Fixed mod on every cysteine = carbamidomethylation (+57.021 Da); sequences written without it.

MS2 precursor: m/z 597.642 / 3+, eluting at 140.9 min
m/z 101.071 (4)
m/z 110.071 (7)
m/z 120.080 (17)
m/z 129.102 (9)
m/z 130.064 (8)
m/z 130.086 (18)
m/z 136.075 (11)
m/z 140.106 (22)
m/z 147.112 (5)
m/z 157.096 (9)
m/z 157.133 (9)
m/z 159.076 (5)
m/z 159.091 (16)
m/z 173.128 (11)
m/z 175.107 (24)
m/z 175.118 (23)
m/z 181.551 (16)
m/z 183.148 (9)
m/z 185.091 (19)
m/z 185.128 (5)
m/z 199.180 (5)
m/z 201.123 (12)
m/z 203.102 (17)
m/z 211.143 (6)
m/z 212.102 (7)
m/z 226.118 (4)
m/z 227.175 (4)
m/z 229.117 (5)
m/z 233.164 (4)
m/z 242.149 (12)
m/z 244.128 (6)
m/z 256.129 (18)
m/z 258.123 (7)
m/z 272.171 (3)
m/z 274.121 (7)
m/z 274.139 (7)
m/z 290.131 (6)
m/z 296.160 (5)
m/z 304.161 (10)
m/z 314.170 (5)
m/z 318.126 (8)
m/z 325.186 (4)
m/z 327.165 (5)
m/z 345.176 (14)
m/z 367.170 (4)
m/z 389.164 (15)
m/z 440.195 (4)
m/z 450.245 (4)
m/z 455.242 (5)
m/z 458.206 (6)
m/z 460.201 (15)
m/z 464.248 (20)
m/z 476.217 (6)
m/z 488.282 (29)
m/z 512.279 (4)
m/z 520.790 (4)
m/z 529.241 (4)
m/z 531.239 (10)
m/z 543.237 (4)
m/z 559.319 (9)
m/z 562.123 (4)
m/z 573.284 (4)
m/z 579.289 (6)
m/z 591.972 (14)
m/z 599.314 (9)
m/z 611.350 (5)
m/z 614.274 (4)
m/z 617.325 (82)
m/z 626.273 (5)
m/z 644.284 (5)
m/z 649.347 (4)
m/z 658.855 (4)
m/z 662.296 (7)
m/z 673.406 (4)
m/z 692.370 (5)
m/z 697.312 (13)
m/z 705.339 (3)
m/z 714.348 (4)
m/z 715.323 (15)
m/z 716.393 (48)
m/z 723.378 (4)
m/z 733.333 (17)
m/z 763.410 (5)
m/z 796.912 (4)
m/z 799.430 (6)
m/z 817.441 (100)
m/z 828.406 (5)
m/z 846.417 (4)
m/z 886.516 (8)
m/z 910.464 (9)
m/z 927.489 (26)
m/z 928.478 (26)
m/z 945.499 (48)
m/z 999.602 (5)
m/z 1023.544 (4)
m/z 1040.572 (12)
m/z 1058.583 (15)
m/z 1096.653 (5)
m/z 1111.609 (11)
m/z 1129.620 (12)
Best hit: TTAAMWALQTVEK(prop)ER
Confidence: highly likely, 90%
Modified residues: propionylation on K13
Bond coverage: 13 of 14
Taxon: Homo sapiens
Neutral mass: 1789.904 Da
Stretches of unproven order: none
Fragment annotation: 175.118 (y_1); 304.161 (y_2); 488.282 (y_3); 617.325 (y_4); 716.393 (y_5); 817.441 (y_6); 945.499 (y_7); 1058.583 (y_8); 1129.620 (y_9); 203.102 (b_2); 274.139 (b_3); 345.176 (b_4); 476.217 (b_5); 662.296 (b_6); 733.333 (b_7); 846.417 (b_8); 599.314 (y_4-H2O); 799.430 (y_6-H2O); 927.489 (y_7-H2O); 928.478 (y_7-NH3); 464.248 (y_7-H2O(2+)); 1040.572 (y_8-H2O); 520.790 (y_8-H2O(2+)); 1111.609 (y_9-H2O); 649.347 (y_10-H2O(2+)); 185.091 (b_2-H2O); 256.129 (b_3-H2O); 327.165 (b_4-H2O); 458.206 (b_5-H2O); 644.284 (b_6-H2O); 715.323 (b_7-H2O); 828.406 (b_8-H2O); 175.107 (a_2); 705.339 (a_7); 591.972 (precursor-NH3(3+)); 157.133 (int. AL-CO); 173.128 (int. TV-CO); 185.128 (int. AL); 201.123 (int. TV); 226.118 (int. TAA-H2O); 229.117 (int. VE); 242.149 (int. LQ); 244.128 (int. TAA); 258.123 (int. WA); 274.121 (int. AAM); 290.131 (int. MW-CO); 296.160 (int. EK(prop)-H2O); 314.170 (int. EK(prop)); 318.126 (int. MW); 389.164 (int. AMW); 460.201 (int. AAMW); 101.071 (Q immonium); 159.091 (W immonium)

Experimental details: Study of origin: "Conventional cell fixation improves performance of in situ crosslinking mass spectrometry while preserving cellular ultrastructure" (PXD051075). The study's record names Escherichia coli and Homo sapiens. Conditions of this sample: strain: A549; material: cells; treatment: 4% formaldehyde fixation; dose: 1 mM labeling reagent; time: 30 min labeling; medium: Ham's F-12K with 10% FBS. Proteolysis was carried out with trypsin. Instrument = Orbitrap Eclipse; fragmentation = HCD.